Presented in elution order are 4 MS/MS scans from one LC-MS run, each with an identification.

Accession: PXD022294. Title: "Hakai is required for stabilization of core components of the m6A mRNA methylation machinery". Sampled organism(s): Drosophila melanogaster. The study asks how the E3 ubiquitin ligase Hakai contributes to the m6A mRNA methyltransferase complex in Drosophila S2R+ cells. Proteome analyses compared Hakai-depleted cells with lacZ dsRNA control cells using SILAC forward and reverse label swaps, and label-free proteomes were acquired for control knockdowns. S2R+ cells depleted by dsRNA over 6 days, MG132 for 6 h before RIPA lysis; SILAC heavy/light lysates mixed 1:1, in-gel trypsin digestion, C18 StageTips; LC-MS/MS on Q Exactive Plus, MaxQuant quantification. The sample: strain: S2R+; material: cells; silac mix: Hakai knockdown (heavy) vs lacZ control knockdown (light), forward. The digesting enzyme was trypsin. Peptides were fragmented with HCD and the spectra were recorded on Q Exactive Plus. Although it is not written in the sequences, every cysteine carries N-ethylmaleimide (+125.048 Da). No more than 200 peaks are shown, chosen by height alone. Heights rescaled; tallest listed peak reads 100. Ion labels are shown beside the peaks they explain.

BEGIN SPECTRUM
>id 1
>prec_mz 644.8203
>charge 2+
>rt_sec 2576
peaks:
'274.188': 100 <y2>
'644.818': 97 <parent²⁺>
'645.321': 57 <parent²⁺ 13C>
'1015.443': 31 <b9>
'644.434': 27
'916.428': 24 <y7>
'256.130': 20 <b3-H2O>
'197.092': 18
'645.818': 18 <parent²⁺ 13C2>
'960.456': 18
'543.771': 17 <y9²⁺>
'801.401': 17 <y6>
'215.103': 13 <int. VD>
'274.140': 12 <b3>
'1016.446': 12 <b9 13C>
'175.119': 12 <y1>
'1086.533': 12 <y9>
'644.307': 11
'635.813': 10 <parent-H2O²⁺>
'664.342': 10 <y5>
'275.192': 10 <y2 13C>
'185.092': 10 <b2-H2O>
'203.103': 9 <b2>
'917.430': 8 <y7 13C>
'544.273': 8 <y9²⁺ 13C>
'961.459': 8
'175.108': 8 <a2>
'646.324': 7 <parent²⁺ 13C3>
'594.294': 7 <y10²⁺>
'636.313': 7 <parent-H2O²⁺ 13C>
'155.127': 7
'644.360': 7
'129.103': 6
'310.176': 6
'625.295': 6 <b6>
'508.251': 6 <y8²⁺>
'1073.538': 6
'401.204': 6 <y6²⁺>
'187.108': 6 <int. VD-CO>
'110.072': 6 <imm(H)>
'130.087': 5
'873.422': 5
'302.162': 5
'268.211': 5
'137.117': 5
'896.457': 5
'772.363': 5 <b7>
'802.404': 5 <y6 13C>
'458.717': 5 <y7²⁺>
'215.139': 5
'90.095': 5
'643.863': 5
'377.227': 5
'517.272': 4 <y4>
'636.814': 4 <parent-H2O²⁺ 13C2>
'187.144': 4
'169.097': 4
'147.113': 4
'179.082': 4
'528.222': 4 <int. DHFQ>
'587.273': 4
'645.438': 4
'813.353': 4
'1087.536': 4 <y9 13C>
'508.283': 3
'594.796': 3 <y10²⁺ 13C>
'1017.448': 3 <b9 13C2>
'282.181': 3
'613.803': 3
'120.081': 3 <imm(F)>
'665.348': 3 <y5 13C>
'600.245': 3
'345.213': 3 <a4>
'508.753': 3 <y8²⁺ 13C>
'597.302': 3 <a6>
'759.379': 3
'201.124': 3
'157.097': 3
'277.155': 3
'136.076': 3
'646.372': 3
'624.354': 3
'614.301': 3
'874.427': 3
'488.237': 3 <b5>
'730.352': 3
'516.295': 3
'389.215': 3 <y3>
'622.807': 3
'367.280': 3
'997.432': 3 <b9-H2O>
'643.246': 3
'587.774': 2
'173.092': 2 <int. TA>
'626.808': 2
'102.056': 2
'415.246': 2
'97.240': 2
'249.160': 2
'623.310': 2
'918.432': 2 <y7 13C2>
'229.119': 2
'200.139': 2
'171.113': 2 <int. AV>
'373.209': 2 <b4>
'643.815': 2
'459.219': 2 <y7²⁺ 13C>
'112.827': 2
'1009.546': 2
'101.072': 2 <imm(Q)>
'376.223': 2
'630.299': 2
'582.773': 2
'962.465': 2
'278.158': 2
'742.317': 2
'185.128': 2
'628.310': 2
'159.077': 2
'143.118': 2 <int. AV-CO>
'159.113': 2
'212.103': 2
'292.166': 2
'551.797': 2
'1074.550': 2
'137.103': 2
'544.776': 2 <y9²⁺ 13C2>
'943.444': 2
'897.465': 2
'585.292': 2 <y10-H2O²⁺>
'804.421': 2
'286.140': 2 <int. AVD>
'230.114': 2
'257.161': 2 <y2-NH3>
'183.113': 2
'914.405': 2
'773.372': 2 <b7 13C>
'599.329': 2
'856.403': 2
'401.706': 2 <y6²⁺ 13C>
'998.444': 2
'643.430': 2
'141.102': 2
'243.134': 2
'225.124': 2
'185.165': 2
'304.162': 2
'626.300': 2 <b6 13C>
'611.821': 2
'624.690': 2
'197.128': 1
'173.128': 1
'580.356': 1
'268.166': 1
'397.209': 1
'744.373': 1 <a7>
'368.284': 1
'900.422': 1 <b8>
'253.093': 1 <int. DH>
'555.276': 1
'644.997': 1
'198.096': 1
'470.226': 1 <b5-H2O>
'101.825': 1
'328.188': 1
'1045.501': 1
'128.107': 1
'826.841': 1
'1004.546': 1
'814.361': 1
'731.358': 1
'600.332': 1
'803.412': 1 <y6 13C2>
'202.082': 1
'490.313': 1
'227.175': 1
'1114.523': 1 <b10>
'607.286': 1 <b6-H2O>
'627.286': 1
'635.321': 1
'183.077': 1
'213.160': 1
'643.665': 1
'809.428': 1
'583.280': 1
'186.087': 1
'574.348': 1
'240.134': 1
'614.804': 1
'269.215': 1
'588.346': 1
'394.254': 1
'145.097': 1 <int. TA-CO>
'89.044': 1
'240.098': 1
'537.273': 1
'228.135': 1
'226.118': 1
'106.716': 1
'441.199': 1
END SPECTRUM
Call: TTAVDHFQDVR
Match confidence: 99%
Intensity explained: 64% | Precursor neutral mass: 1287.626 Da | Order not fixed by the main ion series: none

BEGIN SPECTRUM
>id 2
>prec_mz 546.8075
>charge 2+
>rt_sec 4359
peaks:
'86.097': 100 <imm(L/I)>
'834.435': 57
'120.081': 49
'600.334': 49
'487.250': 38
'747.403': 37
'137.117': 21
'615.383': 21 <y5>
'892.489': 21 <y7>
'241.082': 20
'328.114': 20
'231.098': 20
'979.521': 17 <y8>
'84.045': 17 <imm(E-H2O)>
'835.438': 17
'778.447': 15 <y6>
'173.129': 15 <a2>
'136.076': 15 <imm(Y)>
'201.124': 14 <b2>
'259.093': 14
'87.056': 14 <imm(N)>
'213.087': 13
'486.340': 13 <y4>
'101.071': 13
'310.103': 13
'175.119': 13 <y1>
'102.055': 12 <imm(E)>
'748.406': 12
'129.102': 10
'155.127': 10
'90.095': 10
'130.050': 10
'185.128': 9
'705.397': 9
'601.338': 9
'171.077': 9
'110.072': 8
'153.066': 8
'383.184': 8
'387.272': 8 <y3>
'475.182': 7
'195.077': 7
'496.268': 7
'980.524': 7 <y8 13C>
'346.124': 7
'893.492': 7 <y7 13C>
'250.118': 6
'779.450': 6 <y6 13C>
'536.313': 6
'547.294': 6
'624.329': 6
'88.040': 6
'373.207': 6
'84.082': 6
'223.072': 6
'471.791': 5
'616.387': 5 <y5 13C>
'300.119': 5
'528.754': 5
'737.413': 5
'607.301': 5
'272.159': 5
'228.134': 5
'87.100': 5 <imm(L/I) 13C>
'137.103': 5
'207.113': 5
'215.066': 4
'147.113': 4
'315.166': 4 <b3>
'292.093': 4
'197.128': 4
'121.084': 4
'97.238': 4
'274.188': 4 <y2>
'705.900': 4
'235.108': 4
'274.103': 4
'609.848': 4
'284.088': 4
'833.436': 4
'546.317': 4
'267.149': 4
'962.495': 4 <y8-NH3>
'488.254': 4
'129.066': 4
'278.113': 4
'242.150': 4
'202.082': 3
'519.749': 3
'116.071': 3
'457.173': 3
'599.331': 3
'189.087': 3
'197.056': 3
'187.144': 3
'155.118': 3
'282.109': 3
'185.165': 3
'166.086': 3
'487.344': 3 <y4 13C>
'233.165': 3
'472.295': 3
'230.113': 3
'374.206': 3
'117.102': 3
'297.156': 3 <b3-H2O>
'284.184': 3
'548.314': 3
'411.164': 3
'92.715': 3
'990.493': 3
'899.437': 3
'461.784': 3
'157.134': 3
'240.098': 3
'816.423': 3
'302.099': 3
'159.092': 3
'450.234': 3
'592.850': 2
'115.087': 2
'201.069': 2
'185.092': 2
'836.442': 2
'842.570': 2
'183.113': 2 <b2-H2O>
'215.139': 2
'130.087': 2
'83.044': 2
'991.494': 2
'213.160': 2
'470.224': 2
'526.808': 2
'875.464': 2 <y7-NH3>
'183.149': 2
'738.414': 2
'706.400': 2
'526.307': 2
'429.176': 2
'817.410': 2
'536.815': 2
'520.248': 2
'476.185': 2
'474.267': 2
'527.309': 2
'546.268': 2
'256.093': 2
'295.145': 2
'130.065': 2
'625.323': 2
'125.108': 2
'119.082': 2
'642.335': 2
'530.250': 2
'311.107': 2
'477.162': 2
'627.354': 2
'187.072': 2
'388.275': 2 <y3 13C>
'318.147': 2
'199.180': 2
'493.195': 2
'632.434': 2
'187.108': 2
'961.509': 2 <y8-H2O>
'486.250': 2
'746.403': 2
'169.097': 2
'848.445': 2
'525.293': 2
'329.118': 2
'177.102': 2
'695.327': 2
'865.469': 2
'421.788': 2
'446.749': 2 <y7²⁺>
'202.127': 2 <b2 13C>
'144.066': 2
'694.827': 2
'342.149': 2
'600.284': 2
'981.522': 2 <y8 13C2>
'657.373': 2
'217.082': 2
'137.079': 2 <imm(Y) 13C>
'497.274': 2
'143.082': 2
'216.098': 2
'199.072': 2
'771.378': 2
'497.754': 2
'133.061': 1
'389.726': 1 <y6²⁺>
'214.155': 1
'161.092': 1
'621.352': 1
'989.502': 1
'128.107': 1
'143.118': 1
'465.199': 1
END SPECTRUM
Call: LSNYEVLVR
Match confidence: 99%
Intensity explained: 28% | Precursor neutral mass: 1091.600 Da | Order not fixed by the main ion series: none

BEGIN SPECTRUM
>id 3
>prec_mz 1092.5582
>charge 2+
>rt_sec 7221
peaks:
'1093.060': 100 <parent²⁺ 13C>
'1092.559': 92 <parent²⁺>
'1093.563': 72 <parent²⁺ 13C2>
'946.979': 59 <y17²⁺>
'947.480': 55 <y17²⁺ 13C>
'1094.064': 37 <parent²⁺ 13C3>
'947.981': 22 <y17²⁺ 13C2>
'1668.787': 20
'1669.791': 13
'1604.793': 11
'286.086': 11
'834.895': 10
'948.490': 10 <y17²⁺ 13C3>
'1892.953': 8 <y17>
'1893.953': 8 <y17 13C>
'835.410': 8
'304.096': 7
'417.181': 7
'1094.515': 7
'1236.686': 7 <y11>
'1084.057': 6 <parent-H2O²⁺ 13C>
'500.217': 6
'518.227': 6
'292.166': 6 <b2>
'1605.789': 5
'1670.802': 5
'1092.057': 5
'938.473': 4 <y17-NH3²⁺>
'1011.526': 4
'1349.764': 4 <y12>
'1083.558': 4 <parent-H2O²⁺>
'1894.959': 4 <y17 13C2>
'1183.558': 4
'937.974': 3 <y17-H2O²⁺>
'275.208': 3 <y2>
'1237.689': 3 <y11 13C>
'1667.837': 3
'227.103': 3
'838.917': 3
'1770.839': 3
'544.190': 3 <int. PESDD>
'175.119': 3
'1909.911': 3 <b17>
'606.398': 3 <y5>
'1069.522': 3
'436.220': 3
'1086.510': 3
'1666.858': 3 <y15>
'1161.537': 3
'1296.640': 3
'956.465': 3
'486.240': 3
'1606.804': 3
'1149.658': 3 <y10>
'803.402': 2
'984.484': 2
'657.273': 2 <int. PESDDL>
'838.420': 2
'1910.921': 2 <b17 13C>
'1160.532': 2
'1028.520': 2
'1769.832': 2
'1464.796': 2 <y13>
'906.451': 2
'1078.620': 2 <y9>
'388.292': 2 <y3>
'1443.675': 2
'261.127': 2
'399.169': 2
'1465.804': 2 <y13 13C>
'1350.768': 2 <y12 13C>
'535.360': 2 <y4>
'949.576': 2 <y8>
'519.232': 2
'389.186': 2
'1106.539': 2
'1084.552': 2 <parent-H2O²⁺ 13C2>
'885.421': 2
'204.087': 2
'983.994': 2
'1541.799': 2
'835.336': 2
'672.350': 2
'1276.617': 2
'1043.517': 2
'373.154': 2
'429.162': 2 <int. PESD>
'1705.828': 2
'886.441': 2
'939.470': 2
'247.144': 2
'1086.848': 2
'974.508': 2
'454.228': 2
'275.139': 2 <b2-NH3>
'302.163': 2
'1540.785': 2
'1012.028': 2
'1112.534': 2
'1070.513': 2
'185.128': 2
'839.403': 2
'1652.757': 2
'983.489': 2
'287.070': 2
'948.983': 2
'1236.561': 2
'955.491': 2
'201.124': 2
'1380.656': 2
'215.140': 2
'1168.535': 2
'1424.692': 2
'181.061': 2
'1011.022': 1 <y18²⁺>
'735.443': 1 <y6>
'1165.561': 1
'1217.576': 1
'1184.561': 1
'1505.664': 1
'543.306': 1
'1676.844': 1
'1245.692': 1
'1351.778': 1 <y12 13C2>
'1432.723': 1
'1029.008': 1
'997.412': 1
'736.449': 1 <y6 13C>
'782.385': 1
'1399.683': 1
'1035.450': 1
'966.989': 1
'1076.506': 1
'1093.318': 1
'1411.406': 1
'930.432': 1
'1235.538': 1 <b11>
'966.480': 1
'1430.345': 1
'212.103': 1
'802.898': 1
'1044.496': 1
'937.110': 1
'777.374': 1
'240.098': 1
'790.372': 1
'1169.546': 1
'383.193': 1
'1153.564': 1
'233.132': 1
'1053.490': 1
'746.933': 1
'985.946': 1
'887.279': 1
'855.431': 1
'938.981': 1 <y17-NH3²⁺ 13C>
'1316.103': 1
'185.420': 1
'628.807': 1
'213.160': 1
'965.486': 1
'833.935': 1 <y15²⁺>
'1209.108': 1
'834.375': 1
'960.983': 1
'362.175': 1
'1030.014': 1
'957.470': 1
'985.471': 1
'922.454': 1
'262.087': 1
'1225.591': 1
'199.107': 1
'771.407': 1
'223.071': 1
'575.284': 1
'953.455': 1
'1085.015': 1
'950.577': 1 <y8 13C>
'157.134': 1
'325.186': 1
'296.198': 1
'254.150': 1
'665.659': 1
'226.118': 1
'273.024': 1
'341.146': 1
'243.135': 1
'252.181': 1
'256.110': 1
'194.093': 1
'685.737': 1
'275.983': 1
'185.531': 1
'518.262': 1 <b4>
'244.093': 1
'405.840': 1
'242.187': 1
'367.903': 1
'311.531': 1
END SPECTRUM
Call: YKPESDDLSAETIEAFLKK
Match confidence: 99%
Intensity explained: 62% | Precursor neutral mass: 2183.102 Da | Order not fixed by the main ion series: P3-E4, S5-D6, T12-I13

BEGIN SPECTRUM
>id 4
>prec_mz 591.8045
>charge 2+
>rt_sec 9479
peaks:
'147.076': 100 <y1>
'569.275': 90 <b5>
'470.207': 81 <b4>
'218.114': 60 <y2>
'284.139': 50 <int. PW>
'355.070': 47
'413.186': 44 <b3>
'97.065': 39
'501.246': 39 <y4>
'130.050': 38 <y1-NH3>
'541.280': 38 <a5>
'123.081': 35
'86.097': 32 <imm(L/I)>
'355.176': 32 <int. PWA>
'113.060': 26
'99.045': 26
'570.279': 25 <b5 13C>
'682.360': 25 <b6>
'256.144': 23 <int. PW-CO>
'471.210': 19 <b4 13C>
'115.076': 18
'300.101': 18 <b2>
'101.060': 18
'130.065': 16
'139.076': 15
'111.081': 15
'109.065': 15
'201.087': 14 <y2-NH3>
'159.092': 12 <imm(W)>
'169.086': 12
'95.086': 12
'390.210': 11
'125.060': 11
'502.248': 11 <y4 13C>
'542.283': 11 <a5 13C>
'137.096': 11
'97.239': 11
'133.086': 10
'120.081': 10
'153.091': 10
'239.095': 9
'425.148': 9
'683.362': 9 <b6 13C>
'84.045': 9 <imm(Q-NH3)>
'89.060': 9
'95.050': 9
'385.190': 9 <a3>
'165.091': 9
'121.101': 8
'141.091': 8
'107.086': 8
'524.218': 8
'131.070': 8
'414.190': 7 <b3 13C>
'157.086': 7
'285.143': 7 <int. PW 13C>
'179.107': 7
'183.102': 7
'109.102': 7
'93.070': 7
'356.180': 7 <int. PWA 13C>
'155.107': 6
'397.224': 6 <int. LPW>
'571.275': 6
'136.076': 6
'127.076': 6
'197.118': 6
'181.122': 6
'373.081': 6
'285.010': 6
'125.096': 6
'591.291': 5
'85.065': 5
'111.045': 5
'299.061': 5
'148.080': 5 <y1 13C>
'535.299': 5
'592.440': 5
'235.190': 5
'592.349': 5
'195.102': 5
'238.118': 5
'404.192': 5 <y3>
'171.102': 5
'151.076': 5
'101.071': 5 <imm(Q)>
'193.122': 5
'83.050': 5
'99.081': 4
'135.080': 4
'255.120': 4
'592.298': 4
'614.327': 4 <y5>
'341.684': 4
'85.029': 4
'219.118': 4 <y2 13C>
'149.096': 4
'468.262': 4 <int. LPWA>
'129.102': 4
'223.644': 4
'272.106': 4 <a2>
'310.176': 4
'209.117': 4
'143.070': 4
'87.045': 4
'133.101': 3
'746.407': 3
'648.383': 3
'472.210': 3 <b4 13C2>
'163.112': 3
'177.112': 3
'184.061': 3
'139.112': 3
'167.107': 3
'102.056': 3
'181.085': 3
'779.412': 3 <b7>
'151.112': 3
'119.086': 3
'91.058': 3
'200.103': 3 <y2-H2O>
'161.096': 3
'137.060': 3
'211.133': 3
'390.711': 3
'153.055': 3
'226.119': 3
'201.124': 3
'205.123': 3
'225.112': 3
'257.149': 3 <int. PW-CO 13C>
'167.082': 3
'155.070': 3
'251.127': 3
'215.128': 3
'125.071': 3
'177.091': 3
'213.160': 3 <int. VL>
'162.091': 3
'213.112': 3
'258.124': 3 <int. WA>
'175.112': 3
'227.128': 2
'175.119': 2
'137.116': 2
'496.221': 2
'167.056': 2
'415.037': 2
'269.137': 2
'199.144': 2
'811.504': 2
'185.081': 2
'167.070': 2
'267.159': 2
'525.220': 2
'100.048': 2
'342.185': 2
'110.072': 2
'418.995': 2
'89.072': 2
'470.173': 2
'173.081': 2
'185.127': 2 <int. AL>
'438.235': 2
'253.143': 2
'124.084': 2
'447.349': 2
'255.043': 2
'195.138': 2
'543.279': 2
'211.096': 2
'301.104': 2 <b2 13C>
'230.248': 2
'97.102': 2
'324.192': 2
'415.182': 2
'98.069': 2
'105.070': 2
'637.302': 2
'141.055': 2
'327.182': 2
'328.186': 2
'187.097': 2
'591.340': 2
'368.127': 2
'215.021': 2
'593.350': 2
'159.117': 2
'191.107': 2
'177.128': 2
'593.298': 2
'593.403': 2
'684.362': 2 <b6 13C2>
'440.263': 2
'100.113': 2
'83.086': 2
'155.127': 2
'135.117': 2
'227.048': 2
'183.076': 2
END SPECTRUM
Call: CALGVLPWAQ
Match confidence: 99%
Intensity explained: 50% | Precursor neutral mass: 1181.594 Da | Order not fixed by the main ion series: C1-A2